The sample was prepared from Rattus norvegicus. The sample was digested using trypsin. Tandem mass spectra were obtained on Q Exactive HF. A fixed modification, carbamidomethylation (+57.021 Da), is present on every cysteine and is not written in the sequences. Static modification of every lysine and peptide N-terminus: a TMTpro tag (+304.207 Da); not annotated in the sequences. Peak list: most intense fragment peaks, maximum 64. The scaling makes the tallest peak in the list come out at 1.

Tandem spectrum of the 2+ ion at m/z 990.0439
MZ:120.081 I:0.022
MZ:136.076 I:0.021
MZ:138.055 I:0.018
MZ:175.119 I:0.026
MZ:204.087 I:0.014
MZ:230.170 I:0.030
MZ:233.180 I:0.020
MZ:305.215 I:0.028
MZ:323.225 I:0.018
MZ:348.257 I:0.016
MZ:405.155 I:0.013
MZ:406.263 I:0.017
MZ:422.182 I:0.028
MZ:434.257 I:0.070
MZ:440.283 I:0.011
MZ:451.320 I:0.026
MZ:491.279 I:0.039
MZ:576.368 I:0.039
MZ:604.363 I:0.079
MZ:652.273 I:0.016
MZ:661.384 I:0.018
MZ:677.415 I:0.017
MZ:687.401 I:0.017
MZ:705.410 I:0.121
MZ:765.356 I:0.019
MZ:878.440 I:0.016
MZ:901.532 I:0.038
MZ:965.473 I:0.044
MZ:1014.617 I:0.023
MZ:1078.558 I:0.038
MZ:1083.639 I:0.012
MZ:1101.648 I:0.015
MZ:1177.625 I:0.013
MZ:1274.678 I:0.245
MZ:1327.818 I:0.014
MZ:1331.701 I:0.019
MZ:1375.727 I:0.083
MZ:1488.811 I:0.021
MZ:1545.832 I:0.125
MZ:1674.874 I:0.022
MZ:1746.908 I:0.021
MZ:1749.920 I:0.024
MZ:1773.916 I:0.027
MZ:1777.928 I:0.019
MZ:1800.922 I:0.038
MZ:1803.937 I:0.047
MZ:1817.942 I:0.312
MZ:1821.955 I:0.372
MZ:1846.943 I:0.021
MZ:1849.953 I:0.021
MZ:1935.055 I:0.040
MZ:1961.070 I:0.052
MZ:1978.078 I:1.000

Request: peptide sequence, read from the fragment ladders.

The precursor has m/z 990.0439 and charge 2+, which gives a neutral mass of 1978.073 Da.

Stepping through the y ions from the C-terminus, beginning from water plus a proton (19.018):
y1 175.119: +156.101 = R
y3 422.182: +247.063 = a gap (could be C(+57.02) + S, in either order)
y5 652.273: +230.091 = a gap (could be E + T, or M + V, in either order)
y6 765.356: +113.083 = L/I
y7 878.440: +113.084 = L/I
y8 965.473: +87.033 = S
y9 1078.558: +113.085 = L/I
y10 1177.625: +99.067 = V
y11 1274.678: +97.053 = P
y12 1375.727: +101.049 = T
y13 1488.811: +113.084 = L/I
y14 1545.832: +57.021 = G
Subtract the last y ion from the whole peptide (MH+): 433.25 = E with the terminal +304.21

b series, read from the N-terminus, starting from a proton (1.007):
b1 434.257: +433.250 = E with the terminal +304.21
b2 491.279: +57.022 = G
b3 604.363: +113.084 = L/I
b4 705.410: +101.047 = T
b6 901.532: +196.122 = a gap (could be P + V, in either order)
b7 1014.617: +113.085 = L/I
b8 1101.648: +87.031 = S
b10 1327.818: +226.170 = a gap consistent with L/I + L/I

Partial sequence: EGLTPVLSLL[230.091 Da][247.063 Da]R. L stands for leucine or isoleucine, which have the same mass.

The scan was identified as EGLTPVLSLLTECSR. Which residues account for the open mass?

230.091 = TE (calculated 230.090)
247.063 = C[Carbamidomethyl]S (calculated 247.063)
Whole peptide: calculated 1978.073 Da, measured 1978.073.

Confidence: 99%
Fragment annotation: 175.12 [y1], 305.22 [intact tag], 405.16 [y3-NH3], 406.26 [a1], 422.18 [y3], 434.26 [b1], 491.28 [b2], 576.37 [a3], 604.36 [b3], 652.27 [y5], 677.42 [a4], 687.40 [b4-H2O], 705.41 [b4], 765.36 [y6], 878.44 [y7], 901.53 [b6], 965.47 [y8], 1014.62 [b7], 1078.56 [y9], 1083.64 [b8-H2O], 1101.65 [b8], 1177.63 [y10], 1274.68 [y11], 1327.82 [b10], 1375.73 [y12], 1488.81 [y13], 1545.83 [y14]